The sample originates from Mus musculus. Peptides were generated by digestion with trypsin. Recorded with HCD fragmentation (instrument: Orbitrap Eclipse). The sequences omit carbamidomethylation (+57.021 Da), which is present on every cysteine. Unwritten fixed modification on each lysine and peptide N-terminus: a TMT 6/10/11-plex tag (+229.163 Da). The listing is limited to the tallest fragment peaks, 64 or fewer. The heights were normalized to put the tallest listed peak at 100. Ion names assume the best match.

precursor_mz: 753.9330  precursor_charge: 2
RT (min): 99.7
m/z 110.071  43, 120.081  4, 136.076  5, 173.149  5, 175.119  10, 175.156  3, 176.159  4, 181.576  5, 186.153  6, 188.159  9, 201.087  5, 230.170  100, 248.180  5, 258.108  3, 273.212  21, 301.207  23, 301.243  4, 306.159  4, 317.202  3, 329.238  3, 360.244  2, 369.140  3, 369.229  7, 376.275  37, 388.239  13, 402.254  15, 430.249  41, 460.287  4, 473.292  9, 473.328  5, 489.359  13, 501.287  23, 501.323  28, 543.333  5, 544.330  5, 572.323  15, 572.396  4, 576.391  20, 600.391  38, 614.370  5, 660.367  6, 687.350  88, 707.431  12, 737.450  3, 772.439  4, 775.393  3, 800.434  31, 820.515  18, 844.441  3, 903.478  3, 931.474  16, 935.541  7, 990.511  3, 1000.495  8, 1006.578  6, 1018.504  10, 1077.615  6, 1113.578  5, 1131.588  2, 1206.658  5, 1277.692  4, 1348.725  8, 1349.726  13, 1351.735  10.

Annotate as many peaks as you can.
int(EA): 201.087
intact tag: 230.170
int(AAD): 258.108
a1: 273.212
b1: 301.207
y1: 376.275
a2: 402.254
b2: 430.249
a3: 473.292
y2: 489.359
b3: 501.287
a4: 544.330
b4: 572.323
y3: 576.391
b5: 687.350
y4: 707.431
a6: 772.439
b6: 800.434
y5: 820.515
a7: 903.478
b7: 931.474
y6: 935.541
a8: 990.511
b8-H2O: 1000.495
y7: 1006.578
b8: 1018.504
y8: 1077.615
b9-H2O: 1113.578
b9: 1131.588
y9: 1206.658

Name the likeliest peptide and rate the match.
AEAADLMSLK
Conf.: 0.99
Alternatives: -

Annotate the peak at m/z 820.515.
The m/z 820.515 peak is y5, meaning the last 5 residues (LMSLK), charge 1+.

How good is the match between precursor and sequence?
Referenced to the computed m/z of 753.9337, the error is -1.0 ppm.

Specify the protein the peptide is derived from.
Peroxiredoxin-like 2A (Prxl2a, Q9CYH2), residues 79 to 88.